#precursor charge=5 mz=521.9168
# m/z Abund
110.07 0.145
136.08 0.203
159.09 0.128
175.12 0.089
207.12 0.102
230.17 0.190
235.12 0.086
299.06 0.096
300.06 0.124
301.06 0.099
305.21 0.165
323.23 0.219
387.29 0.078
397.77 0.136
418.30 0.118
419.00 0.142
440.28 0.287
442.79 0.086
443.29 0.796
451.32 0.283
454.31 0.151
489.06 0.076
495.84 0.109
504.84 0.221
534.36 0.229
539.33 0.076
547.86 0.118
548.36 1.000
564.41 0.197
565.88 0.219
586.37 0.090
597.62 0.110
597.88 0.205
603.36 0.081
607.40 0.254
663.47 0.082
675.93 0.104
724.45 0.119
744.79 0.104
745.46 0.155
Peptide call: (tmtpro)-GK(tmtpro)LTYTQQLEDLK(tmtpro)R (prob. 0.99)
Modifications: a TMTpro tag on the N-terminus, a TMTpro tag on K2 and a TMTpro tag on K13 | Elemental formula: C98[13C]21H200N24[15N]6O33 | Calculated monoisotopic mass: 2604.5421 Da | Precursor mass error: +2.1 ppm | Intensity explained: 18% | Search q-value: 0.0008 | Species: Mus musculus | Measured neutral mass: 2604.548 Da
Annotation: 136.08 is Y immonium | 175.12 is y1 | 305.21 is whole tag | 397.77 is b2^2+ | 454.31 is b3^2+ | 495.84 is b4-H2O^2+ | 504.84 is b4^2+ | 539.33 is y6^2+ | 586.37 is b5^2+ | 603.36 is y7^2+

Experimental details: The origin of the sample is Mus musculus. The sample: material: heart. The protease used was trypsin. Spectra from Orbitrap Fusion Lumos, fragmentation method HCD.